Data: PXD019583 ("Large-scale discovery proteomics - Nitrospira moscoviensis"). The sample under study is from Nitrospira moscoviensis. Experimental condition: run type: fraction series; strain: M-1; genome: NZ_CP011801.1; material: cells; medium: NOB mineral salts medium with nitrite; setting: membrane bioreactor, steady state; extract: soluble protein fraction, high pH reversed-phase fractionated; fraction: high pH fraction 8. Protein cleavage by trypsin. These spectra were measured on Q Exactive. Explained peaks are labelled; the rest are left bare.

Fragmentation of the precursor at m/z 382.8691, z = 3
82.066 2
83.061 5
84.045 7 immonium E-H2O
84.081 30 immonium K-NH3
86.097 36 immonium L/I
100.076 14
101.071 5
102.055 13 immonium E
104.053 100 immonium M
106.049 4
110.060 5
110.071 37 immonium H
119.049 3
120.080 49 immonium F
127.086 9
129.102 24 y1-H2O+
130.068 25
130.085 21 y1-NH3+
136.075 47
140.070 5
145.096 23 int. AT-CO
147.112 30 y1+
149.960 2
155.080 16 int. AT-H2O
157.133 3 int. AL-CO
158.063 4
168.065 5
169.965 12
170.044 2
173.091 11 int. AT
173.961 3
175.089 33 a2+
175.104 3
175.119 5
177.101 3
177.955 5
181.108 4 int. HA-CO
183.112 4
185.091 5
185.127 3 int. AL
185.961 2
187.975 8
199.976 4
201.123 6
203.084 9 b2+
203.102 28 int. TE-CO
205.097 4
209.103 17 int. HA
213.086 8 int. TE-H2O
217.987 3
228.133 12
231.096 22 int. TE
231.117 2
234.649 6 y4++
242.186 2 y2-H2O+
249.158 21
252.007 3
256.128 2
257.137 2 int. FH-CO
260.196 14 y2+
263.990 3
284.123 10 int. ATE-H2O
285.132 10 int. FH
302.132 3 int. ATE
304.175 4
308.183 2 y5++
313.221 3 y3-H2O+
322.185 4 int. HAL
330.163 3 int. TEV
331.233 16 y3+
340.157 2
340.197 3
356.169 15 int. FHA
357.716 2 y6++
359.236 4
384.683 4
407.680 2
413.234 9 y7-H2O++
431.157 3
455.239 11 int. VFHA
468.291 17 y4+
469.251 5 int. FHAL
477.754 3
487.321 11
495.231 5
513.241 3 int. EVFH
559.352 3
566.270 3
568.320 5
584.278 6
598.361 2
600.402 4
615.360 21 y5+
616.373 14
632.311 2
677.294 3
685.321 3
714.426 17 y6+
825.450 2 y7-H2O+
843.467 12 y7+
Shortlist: {"MATEVFHALK": "99%"}
Modifications: none
Formula: C52H83N13O14S
Matched intensity: 68%
Bond coverage: 8 of 9
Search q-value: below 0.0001
From protein: Enolase (eno, A0A0K2GFS9)
Position in protein: 181-190